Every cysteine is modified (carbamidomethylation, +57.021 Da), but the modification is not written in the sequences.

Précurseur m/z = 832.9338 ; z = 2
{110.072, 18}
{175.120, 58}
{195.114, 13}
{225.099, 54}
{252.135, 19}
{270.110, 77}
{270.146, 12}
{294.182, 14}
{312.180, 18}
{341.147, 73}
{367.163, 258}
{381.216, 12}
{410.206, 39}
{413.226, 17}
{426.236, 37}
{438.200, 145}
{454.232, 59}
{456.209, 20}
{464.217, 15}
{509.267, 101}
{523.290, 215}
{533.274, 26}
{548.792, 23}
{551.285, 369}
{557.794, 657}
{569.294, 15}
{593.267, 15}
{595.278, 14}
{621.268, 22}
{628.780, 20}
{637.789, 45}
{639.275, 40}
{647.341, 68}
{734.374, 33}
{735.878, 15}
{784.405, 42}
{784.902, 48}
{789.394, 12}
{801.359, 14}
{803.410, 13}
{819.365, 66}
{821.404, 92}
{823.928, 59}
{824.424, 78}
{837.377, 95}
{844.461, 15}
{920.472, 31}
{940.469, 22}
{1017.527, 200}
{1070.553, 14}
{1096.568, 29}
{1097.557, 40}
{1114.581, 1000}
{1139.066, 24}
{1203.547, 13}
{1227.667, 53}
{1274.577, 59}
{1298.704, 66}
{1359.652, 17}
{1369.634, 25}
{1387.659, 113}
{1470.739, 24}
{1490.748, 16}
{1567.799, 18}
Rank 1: PPGDALPPVSSPHTHR
Estimated confidence: near certain, 99%
Other candidates: nothing close
Modifications: none; Formula: C73H113N23O22; Error: +6.0 ppm; From protein: Epidermal growth factor receptor kinase substrate 8-like protein 2 (EPS8L2, Q9H6S3); Residues: 470-485; Species: Homo sapiens; Precursor neutral mass: 1663.853 Da; Order not shown by the fragments: P12-H13
Labelled peaks:
{110.072, 18} = imm(H)
{175.120, 58} = y1
{195.114, 13} = b2
{225.099, 54} = ?
{252.135, 19} = b3
{270.110, 77} = int PGD
{270.146, 12} = ?
{294.182, 14} = int PPV
{312.180, 18} = y2
{341.147, 73} = int PGDA
{367.163, 258} = b4
{381.216, 12} = int PPVS
{410.206, 39} = a5
{413.226, 17} = y3
{426.236, 37} = ?
{438.200, 145} = b5
{454.232, 59} = int PGDAL
{456.209, 20} = ?
{464.217, 15} = ?
{509.267, 101} = y9²⁺
{523.290, 215} = a6
{533.274, 26} = b6-H2O
{548.792, 23} = y10-H2O²⁺
{551.285, 369} = b6
{557.794, 657} = y10²⁺
{569.294, 15} = ?
{593.267, 15} = ?
{595.278, 14} = ?
{621.268, 22} = ?
{628.780, 20} = ?
{637.789, 45} = ?
{639.275, 40} = ?
{647.341, 68} = y5
{734.374, 33} = y6
{735.878, 15} = y14²⁺
{784.405, 42} = y15²⁺
{784.902, 48} = y15²⁺+i
{789.394, 12} = ?
{801.359, 14} = ?
{803.410, 13} = ?
{819.365, 66} = ?
{821.404, 92} = y7
{823.928, 59} = p-H2O²⁺
{824.424, 78} = p-NH3²⁺
{837.377, 95} = ?
{844.461, 15} = b9
{920.472, 31} = y8
{940.469, 22} = ?
{1017.527, 200} = y9
{1070.553, 14} = ?
{1096.568, 29} = y10-H2O
{1097.557, 40} = ?
{1114.581, 1000} = y10
{1139.066, 24} = ?
{1203.547, 13} = ?
{1227.667, 53} = y11
{1274.577, 59} = ?
{1298.704, 66} = y12
{1359.652, 17} = ?
{1369.634, 25} = ?
{1387.659, 113} = ?
{1470.739, 24} = y14
{1490.748, 16} = b15
{1567.799, 18} = y15

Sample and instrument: The biological source of the sample is Homo sapiens. Spectra were acquired by HCD fragmentation.